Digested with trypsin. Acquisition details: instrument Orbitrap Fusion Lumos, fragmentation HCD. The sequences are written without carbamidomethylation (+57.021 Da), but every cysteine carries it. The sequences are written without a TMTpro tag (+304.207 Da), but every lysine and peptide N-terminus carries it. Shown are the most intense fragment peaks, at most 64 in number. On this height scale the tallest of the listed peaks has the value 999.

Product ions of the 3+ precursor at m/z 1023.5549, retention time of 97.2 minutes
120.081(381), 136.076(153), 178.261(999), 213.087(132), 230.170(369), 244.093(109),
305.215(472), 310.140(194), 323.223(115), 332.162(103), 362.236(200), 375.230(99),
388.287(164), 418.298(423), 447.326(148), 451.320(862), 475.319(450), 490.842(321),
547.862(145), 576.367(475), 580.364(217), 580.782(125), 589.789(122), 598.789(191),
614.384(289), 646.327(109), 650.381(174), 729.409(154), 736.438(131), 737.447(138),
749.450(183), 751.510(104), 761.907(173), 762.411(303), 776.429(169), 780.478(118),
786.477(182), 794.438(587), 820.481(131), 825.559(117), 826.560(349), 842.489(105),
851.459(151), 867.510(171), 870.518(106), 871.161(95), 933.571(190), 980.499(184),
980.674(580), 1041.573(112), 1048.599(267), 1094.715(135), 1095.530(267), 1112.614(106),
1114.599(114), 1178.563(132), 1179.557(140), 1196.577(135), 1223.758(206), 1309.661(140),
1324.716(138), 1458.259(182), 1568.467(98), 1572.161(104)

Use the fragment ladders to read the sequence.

Precursor at m/z 1023.5549 and 3+, hence neutral mass 3067.643 Da.

y ladder as read from the C-terminus, with water plus a proton (19.018) as the base:
y1 451.320: +432.302 = K(+304.21)
y3 980.674: +529.354 = a gap that could be K(+304.21) + P
y4 1094.715: +114.041 = N
y5 1223.758: +129.043 = E
Taking the last y ion from MH+ leaves 1844.89 = unidentified residues

b ladder as read from the N-terminus, with a proton (1.007) as the base:
b1 362.236: +361.229 = G with the terminal +304.21
b2 475.319: +113.083 = L/I
b3 576.367: +101.048 = T
b(n) 794.438: +218.071 = a gap that could be A + M(+15.99), or M + S
b(n) 851.459: +57.021 = G
b(n) 980.499: +129.040 = E
b(n) 1095.530: +115.031 = D
b(n) 1196.577: +101.047 = T
b(n) 1309.661: +113.084 = L/I

Given the precursor mass, the b ion at 1309.661 and the y ion at 1223.758 break bonds that are 536.24 apart: unidentified residues

Together the steps give GLT<gap 218.071>GEDTL<gap 536.24>EN<gap 529.354>K, with each open stretch written as its mass. Read L as L or I.

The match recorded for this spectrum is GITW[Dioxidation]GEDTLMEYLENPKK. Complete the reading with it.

W[Dioxidation] weighs 218.069, for the gap of 218.071.
MEYL weighs 536.230, for the gap of 536.24.
PK[TMTpro] weighs 529.355, for the gap of 529.354.
Calculated mass 3067.636 Da; observed 3067.643 Da.

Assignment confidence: 90%
Fragment assignments:
- 136.076: imm(Y)
- 305.215: whole tag
- 362.236: b1
- 447.326: a2
- 451.320: y1
- 475.319: b2
- 490.842: y3++
- 547.862: y4++
- 576.367: b3
- 776.429: b4-H2O
- 794.438: b4
- 851.459: b5
- 980.499: b6
- 980.674: y3
- 1094.715: y4
- 1095.530: b7
- 1178.563: b8-H2O
- 1179.557: b8-H2O 13C
- 1196.577: b8
- 1223.758: y5
- 1309.661: b9